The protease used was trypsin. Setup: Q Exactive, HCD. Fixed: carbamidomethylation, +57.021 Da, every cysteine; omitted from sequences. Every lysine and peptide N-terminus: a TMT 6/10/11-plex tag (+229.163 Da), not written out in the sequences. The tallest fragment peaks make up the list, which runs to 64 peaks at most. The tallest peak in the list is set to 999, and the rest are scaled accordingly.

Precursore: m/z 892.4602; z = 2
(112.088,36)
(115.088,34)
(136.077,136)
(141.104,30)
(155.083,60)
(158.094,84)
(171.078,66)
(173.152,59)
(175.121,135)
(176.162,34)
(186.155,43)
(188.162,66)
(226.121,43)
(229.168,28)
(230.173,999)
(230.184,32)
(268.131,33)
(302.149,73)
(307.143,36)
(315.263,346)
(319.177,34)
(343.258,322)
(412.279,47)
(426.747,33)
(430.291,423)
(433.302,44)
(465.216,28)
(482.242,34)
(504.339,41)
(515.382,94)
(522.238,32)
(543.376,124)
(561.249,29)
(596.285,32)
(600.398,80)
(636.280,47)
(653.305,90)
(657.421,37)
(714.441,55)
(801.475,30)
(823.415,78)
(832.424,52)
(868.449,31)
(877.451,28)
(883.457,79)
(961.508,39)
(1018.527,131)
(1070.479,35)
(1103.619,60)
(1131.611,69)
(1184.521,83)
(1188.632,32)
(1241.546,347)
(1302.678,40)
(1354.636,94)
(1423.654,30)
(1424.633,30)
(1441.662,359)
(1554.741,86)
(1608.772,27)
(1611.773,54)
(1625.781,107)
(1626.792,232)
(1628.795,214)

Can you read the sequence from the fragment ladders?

Precursor (2+) at m/z 892.4602: neutral mass 1782.906 Da.

y-ion ladder, read starting at the C-terminus, from H2O plus a proton (19.018):
y1 175.121: +156.103 = R
y3 319.177: +144.056 = possibly G + S
y4 482.242: +163.065 = Y
y? 596.285: +114.043 = a mass that would fit N, or G + G
y? 653.305: +57.020 = G
y? 823.415: +170.110 = possibly A + V, or G + L/I
y? 1070.479: +247.064 = possibly C(+57.02) + S
y? 1184.521: +114.042 = a mass that would fit N, or G + G
y? 1241.546: +57.025 = G
y? 1354.636: +113.090 = L/I
y? 1441.662: +87.026 = S
Subtract the last y ion from the whole peptide (MH+): 342.25 = L/I with the terminal +229.16

b ladder from the N-terminus, baseline proton = 1.007:
b1 343.258: +342.251 = L/I with the terminal +229.16
b2 430.291: +87.033 = S
b3 543.376: +113.085 = L/I
b4 600.398: +57.022 = G
b5 657.421: +57.023 = G
b6 714.441: +57.020 = G
b7 801.475: +87.034 = S
b8 961.508: +160.033 = C(+57.02)
b9 1018.527: +57.019 = G
b10 1131.611: +113.084 = L/I
b11 1188.632: +57.021 = G
b? 1302.678: +114.046 = a mass that would fit N, or G + G

Putting the steps together: LSLGGGSCGLG[114.046 Da]Y[144.056 Da]R. This is not a full sequence. Any L could be I.

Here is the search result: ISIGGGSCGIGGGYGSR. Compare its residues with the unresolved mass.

GG accounts for the 114.046 gap (calc. 114.043).
GS accounts for the 144.056 gap (calc. 144.053).
The peptide's calculated mass is 1782.889 Da.

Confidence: 0.99
Peak annotations:
- 175.121: y1
- 319.177: y3
- 482.242: y4
- 596.285: y6
- 653.305: y7
- 823.415: y9
- 1070.479: y11
- 1184.521: y13
- 1241.546: y14
- 1354.636: y15
- 1441.662: y16
- 343.258: b1
- 430.291: b2
- 543.376: b3
- 600.398: b4
- 657.421: b5
- 714.441: b6
- 801.475: b7
- 961.508: b8
- 1018.527: b9
- 1131.611: b10
- 1188.632: b11
- 1302.678: b13
- 158.094: y1-NH3
- 302.149: y3-NH3
- 465.216: y4-NH3
- 522.238: y5-NH3
- 636.280: y7-NH3
- 1423.654: y16-H2O
- 1424.633: y16-NH3
- 412.279: b2-H2O
- 315.263: a1
- 515.382: a3
- 1103.619: a10
- 883.457: prec-H2O++
- 112.088: imm R-NH3
- 136.077: imm Y
- 230.173: intact tag